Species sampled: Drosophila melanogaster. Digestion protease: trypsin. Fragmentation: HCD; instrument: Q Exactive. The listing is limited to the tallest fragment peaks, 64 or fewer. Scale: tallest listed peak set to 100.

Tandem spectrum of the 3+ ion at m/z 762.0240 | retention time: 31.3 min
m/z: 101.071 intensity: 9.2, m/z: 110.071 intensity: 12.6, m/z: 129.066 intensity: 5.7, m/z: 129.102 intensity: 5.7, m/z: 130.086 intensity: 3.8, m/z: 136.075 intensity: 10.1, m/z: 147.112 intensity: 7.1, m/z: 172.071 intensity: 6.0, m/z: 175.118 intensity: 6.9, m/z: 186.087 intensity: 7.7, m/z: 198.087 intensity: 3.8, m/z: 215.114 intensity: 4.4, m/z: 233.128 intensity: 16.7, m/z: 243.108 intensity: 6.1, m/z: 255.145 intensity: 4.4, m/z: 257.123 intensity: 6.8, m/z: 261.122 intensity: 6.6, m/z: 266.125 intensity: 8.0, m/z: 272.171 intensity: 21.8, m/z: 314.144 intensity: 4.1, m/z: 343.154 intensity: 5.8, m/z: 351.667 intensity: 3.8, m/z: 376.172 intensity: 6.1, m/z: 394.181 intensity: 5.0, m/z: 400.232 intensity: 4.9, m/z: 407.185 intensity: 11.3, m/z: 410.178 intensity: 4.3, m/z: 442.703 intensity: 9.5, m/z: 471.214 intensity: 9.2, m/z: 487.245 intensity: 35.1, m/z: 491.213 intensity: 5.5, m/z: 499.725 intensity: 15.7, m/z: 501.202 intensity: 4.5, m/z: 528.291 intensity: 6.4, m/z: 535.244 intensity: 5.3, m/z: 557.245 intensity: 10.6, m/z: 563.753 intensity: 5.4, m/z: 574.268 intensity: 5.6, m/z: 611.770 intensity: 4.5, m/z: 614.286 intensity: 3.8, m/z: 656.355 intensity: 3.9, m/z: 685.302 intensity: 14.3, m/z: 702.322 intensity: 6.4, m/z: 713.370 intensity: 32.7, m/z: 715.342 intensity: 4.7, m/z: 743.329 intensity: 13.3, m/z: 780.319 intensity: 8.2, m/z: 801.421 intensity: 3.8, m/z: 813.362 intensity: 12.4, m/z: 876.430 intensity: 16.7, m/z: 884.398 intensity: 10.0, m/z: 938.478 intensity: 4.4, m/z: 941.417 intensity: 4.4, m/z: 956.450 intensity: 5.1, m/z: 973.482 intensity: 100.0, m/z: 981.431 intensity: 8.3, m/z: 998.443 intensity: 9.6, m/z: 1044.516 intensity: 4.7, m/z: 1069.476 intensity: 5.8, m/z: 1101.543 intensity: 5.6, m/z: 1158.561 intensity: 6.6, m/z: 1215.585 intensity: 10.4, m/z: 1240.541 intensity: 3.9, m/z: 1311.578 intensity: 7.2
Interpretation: HQQYQQAGGAGGGAPYGQQQPR - very strong, 99%
Modified residues: none
Monoisotopic mass: 2283.0529 Da
Mass error: -1.2 ppm
Cleavages seen: 19 of 21
Organism: Drosophila melanogaster
Residues the ladder does not order: H1-Q2, G17-Q18
Peak labels: 175.118 [y1] | 272.171 [y2] | 400.232 [y3] | 528.291 [y4] | 713.370 [y6] | 876.430 [y7] | 973.482 [y8] | 487.245 [y8++] | 1044.516 [y9] | 1101.543 [y10] | 1158.561 [y11] | 1215.585 [y12] | 266.125 [b2] | 394.181 [b3] | 557.245 [b4] | 685.302 [b5] | 343.154 [b5++] | 813.362 [b6] | 407.185 [b6++] | 884.398 [b7] | 442.703 [b7++] | 941.417 [b8] | 471.214 [b8++] | 998.443 [b9] | 499.725 [b9++] | 1069.476 [b10] | 535.244 [b10++] | 563.753 [b11++] | 1240.541 [b13] | 1311.578 [b14] | 255.145 [y2-NH3] | 956.450 [y8-NH3] | 376.172 [b3-H2O] | 491.213 [b9-NH3++] | 611.770 [b13-H2O++] | 129.066 [int AG] | 172.071 [int GGG] | 186.087 [int GQ] | 233.128 [int PY-CO] | 243.108 [int GGAG] | 257.123 [int QQ] | 261.122 [int PY] | 314.144 [int GQQ] | 702.322 [int PYGQQQ] | 101.071 [Imm-Q] | 110.071 [Imm-H] | 136.075 [Imm-Y]